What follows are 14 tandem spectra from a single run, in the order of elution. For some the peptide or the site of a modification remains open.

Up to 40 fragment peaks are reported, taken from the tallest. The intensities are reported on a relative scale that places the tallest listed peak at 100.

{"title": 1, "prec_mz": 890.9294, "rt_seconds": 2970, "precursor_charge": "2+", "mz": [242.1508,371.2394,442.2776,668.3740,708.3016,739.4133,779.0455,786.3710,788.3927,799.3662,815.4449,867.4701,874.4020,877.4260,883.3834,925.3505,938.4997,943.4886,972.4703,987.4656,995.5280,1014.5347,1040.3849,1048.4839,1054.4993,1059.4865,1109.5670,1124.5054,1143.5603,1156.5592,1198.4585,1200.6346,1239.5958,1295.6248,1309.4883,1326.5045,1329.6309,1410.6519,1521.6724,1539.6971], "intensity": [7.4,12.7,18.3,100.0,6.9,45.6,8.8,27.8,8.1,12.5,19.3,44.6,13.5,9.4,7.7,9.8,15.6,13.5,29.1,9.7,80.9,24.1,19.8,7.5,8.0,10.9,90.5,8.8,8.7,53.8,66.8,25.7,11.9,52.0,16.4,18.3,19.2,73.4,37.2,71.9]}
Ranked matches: {"LQEN[Deamidated]GENGAQAPEAPVR": "high, 98%"}
Labelled peaks: b2 at 242.1508, y3 at 371.2394, y4 at 442.2776, y6 at 668.3740, y7 at 739.4133, y8 at 867.4701, y9 at 938.4997, y10 at 995.5280, y11 at 1109.5670, y13 at 1295.6248, y14 at 1410.6519, y15-H2O at 1521.6724, y15 at 1539.6971

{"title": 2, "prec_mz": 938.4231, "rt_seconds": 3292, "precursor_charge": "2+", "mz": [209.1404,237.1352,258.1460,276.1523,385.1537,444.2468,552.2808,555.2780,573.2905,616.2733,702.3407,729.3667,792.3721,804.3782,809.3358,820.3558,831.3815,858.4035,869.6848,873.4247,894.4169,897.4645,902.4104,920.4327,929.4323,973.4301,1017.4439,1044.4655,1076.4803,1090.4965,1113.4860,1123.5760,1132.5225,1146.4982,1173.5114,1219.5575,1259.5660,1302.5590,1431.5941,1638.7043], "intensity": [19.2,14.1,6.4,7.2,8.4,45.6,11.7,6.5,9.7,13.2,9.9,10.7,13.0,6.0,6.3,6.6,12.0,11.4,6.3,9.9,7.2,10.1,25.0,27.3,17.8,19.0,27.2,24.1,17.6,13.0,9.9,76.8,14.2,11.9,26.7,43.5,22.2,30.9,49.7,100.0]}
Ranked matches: {"HVSYELEDAEEEPAEK selected as M+1": "high, 99%"}
Labelled peaks: a2 at 209.1404, b2 at 237.1352, y2-H2O at 258.1460, y2 at 276.1523, y4 at 444.2468, y5-H2O at 555.2780, y5 at 573.2905, b5 at 616.2733, y6 at 702.3407, b6 at 729.3667, y7 at 831.3815, b7 at 858.4035, y8 at 902.4104, b8 at 973.4301, y9 at 1017.4439, b9 at 1044.4655, y10 at 1146.4982, b10 at 1173.5114, y11 at 1259.5660, b11 at 1302.5590, b12 at 1431.5941, y14 at 1638.7043

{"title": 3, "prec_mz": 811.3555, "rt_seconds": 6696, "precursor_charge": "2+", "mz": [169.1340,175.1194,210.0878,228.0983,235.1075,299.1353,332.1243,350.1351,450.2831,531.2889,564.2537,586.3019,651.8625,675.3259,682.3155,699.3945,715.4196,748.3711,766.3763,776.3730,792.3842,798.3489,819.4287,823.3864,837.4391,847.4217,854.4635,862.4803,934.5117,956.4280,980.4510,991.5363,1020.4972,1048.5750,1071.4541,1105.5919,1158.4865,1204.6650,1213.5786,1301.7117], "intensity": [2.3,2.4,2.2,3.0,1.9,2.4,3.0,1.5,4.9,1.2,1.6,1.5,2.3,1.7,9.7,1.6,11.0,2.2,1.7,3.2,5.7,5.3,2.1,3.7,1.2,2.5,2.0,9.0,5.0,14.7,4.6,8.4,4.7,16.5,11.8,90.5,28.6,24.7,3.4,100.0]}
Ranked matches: {"DFSLSDGTSFASAC[Carbamidomethyl]R selected as M+1": "high, 99%"}
Labelled peaks: y1 at 175.1194, a2 at 235.1075, b3-H2O at 332.1243, b3 at 350.1351, y5 at 564.2537, y9 at 956.4280, y10 at 1071.4541, y11 at 1158.4865

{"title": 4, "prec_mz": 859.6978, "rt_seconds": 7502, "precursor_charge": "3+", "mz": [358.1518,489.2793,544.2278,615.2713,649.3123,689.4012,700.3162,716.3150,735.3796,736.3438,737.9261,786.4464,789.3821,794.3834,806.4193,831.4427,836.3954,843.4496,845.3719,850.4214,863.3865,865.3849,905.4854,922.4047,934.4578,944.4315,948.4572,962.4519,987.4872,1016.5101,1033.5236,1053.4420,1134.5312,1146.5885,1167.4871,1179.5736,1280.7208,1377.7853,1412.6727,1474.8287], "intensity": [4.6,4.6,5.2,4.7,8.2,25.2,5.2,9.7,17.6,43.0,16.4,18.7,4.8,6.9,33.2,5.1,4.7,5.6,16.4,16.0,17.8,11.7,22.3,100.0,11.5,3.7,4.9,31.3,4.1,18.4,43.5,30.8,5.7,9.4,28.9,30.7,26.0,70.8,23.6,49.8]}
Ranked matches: {"GYHWATFVATDC[Carbamidomethyl]NMGESC[Carbamidomethyl]AATAR selected as M+1": "high, 98%"}
Labelled peaks: b3 at 358.1518, y5 at 489.2793, b4 at 544.2278, b5 at 615.2713, y6 at 649.3123, b6 at 716.3150, y7 at 736.3438, b7-H2O at 845.3719, b7 at 863.3865, y8 at 865.3849, y9 at 922.4047, a8 at 934.4578, b8-H2O at 944.4315, b8 at 962.4519, y10 at 1053.4420, b10 at 1134.5312, y11 at 1167.4871

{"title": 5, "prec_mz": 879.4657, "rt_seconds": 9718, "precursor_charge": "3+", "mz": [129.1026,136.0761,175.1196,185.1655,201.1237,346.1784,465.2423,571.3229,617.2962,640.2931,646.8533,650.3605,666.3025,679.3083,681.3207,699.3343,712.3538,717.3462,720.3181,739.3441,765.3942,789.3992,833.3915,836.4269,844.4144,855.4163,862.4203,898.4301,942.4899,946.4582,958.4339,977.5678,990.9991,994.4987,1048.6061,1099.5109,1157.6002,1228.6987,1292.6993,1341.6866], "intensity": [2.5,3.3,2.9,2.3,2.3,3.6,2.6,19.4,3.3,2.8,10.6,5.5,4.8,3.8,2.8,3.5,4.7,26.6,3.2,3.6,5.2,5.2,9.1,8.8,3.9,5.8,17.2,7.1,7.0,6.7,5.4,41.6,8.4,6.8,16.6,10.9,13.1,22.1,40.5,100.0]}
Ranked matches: none found

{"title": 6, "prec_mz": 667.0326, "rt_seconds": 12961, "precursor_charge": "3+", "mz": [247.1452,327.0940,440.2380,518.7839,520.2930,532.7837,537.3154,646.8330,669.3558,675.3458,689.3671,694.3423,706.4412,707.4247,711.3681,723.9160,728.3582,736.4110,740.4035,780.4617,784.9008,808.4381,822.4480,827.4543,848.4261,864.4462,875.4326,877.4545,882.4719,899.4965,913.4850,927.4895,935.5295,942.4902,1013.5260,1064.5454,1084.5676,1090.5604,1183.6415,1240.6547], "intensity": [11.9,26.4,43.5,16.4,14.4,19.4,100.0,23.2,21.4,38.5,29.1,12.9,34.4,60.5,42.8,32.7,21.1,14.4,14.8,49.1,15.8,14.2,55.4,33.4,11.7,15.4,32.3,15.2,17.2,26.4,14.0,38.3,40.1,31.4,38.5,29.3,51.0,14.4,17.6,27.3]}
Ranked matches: {"SIFGTFVPGSARLIVDYR selected as M+1": "very low, 25%", "PASPFPSLEVKMPSLVSGR": "very low, 15%"}
More than one sequence is compatible with the scan.
Labelled peaks under the best match: b14 2+ at 723.9160, b16-NH3 2+ at 822.4480, y16 2+ at 899.4965, b11 at 1064.5454

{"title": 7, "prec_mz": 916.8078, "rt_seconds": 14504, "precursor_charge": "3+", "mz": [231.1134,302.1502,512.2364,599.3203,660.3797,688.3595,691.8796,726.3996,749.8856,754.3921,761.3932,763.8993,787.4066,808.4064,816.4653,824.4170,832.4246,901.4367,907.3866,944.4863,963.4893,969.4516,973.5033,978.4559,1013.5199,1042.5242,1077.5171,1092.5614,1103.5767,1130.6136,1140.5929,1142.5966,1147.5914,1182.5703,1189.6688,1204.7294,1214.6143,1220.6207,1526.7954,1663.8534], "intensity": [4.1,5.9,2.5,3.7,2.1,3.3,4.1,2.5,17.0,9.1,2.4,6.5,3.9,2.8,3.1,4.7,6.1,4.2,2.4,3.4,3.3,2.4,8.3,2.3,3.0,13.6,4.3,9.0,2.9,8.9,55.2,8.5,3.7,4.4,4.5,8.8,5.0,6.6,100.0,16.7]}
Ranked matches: {"FTAFPVGYTVHPGTQGLSVWSEPLR selected as M+2": "fairly high, 90%"}
Labelled peaks: b2-H2O at 231.1134, b3-H2O at 302.1502, y14 2+ at 763.8993, y6 at 787.4066, y15 2+ at 832.4246, y8 at 973.5033, y19 2+ at 1042.5242, y21 2+ at 1140.5929, b11 at 1220.6207, y14 at 1526.7954, y15 at 1663.8534

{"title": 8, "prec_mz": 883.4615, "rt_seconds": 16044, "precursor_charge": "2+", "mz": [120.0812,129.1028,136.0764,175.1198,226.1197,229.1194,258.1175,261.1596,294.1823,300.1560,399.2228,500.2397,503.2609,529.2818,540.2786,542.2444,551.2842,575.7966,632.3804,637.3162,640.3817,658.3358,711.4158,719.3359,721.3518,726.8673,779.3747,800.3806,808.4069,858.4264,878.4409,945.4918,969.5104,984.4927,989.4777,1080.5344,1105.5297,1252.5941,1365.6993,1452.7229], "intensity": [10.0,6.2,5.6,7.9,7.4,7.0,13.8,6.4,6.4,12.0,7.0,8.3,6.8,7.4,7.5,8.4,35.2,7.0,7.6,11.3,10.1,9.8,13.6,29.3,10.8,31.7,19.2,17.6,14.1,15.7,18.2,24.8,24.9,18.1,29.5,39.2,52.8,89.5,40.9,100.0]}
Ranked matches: {"AVEVLFC[Carbamidomethyl]LITDDNVR selected as M+2": "high, 99%"}
Labelled peaks: F immonium at 120.0812, y1 at 175.1198, b3 at 300.1560, b4 at 399.2228, y4 at 503.2609, y6 at 719.3359, y8 at 945.4918, y9 at 1105.5297, y10 at 1252.5941, y11 at 1365.6993

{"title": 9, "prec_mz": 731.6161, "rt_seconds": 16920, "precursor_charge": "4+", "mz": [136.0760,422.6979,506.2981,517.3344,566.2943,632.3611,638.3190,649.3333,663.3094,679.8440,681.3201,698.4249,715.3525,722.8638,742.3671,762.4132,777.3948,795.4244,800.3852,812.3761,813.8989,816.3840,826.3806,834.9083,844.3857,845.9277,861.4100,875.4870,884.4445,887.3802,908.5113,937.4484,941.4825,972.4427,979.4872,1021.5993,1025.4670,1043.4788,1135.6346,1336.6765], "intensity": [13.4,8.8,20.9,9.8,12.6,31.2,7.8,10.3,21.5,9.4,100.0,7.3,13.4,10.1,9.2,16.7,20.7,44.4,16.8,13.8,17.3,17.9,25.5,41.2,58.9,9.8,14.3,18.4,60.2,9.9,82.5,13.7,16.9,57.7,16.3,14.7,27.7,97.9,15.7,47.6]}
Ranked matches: {"VHTVEDYQAIVDAEW[Dioxidation]NILYDKLEK": "fairly high, 85%"}
Labelled peaks: Y immonium at 136.0760, b7 2+ at 422.6979, y4 at 517.3344, b5 at 566.2943, y5 at 632.3611, b6-H2O at 663.3094, b6 at 681.3201, y12 2+ at 777.3948, y6 at 795.4244, a7 at 816.3840, b7-H2O at 826.3806, y13 2+ at 834.9083, b7 at 844.3857, y14 2+ at 884.4445, y7 at 908.5113, b8 at 972.4427, y8 at 1021.5993, b9-H2O at 1025.4670, b9 at 1043.4788, y9 at 1135.6346, y10-NH3 at 1336.6765

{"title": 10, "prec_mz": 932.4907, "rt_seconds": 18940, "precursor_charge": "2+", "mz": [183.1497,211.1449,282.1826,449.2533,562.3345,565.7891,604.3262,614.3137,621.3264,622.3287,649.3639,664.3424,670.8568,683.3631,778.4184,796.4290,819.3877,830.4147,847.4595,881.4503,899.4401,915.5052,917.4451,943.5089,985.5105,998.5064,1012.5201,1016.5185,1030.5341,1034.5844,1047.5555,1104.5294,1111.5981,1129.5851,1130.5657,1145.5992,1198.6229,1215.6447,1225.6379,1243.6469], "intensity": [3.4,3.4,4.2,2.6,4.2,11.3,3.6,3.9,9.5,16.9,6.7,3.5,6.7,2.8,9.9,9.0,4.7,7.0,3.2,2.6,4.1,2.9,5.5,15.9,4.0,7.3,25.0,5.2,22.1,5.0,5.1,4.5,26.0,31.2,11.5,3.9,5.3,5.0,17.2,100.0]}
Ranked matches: {"LPTIHSFFSVNPLASSF": "high, 99%"}
Labelled peaks: a2 at 183.1497, b2 at 211.1449, internal PLA at 282.1826, internal PTIH at 449.2533, b5 at 562.3345, y6 at 621.3264, b11 2+ at 622.3287, b6 at 649.3639, b12 2+ at 670.8568, b7-H2O at 778.4184, b7 at 796.4290, a8 at 915.5052, b8 at 943.5089, b9-H2O at 1012.5201, b9 at 1030.5341, b10-H2O at 1111.5981, b10 at 1129.5851, a11 at 1215.6447, b11-H2O at 1225.6379, b11 at 1243.6469

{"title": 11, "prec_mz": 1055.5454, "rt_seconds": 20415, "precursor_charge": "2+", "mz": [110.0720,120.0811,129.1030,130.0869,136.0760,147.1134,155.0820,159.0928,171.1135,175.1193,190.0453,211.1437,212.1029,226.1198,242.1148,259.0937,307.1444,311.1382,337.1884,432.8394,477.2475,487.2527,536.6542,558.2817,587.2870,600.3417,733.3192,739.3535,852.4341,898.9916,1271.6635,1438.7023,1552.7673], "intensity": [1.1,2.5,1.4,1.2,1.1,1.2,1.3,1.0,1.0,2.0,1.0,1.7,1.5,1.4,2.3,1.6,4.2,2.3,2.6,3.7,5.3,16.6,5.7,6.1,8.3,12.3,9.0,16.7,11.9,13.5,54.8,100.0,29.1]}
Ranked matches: {"VAQTSALPFLNDIFDGIC[Carbamidomethyl]K selected as M+1": "high, 99%"}
Labelled peaks: F immonium at 120.0811, y1-H2O at 129.1030, y1-NH3 at 130.0869, y1 at 147.1134, b2 at 171.1135, internal LP at 211.1437, y2 at 307.1444, y4 at 477.2475, b5 at 487.2527, b6 at 558.2817, internal PFLND at 587.2870, y6 at 739.3535, y7 at 852.4341, y12 at 1438.7023

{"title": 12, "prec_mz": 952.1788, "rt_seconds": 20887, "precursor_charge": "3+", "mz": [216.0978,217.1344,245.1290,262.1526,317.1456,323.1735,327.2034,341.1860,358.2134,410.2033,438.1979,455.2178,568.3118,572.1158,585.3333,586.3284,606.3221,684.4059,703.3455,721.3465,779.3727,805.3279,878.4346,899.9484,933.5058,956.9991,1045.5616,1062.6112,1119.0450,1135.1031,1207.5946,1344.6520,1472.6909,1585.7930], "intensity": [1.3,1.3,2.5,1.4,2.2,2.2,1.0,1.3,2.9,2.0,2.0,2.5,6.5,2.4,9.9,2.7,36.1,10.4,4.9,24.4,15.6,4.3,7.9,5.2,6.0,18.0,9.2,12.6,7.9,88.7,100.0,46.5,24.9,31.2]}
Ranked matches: {"GVTTNIPFILNVLQHPEFLN[Deamidated]GTATTR": "fairly high, 90%"}
Labelled peaks: internal TN at 216.0978, internal PF-CO at 217.1344, internal PF at 245.1290, internal TTN at 317.1456, internal LNV at 327.2034, b4-H2O at 341.1860, internal IPF at 358.2134, b5-H2O at 455.2178, b6-H2O at 568.3118, y6 at 606.3221, internal PFILNV at 684.4059, y7-H2O at 703.3455, y7 at 721.3465, y16 2+ at 899.9484, y20 2+ at 1135.1031, y11 at 1207.5946, y12 at 1344.6520, y14 at 1585.7930

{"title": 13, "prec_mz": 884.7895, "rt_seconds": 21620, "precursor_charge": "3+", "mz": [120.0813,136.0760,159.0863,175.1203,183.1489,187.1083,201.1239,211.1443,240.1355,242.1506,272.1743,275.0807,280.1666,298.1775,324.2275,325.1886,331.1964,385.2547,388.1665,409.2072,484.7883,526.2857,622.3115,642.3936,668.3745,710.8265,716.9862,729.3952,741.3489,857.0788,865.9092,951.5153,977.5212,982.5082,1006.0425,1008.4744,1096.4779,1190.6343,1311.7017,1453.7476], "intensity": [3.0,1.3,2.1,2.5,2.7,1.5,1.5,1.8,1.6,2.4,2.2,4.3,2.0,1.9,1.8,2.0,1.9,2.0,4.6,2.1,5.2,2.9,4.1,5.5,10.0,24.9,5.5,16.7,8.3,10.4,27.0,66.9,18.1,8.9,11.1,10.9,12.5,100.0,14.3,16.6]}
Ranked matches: {"NC[Carbamidomethyl]LAAVVFSHVLAQTWLGHTDPSK selected as M+1": "medium, 65%"}
Labelled peaks: F immonium at 120.0813, b2 at 275.0807, y3 at 331.1964, b3 at 388.1665, y7 at 741.3489, b12 at 1311.7017, y13 at 1453.7476

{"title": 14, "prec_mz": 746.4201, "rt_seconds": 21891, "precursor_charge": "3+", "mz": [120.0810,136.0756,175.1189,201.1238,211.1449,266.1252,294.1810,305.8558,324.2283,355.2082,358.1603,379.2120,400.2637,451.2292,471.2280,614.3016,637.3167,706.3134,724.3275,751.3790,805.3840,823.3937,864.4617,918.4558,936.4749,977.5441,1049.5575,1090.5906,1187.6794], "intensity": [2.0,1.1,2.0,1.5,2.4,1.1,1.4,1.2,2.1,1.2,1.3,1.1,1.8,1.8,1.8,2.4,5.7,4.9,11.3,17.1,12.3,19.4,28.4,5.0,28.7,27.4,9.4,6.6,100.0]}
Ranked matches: {"HQIEESVLLPLLLNSVFER selected as M+1": "high, 99%"}
Labelled peaks: F immonium at 120.0810, y1 at 175.1189, internal LP at 211.1449, b2 at 266.1252, internal LLP at 324.2283, b3 at 379.2120, y3 at 451.2292, b6-H2O at 706.3134, b6 at 724.3275, y6 at 751.3790, b7-H2O at 805.3840, b7 at 823.3937, y7 at 864.4617, b8-H2O at 918.4558, b8 at 936.4749, y8 at 977.5441, b9 at 1049.5575, y10 at 1187.6794

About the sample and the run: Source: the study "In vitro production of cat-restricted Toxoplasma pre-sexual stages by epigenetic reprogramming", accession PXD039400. Organisms in this study: Homo sapiens and Toxoplasma gondii RH. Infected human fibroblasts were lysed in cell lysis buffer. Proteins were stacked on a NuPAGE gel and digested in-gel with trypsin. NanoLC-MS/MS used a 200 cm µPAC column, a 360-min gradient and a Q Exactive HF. Sample details: strain: RH AP2XII-1 mAID / AP2XI-2 mAID; material: infected human foreskin fibroblast cells; genotype: AP2XII-1 and AP2XI-2 conditional double knockdown (auxin-inducible degron); treatment: indole-3-acetic acid (AP2 depletion); time: 48 h; medium: DMEM with 10% fetal bovine serum. The peptides result from digestion with trypsin. MS used: Q Exactive HF.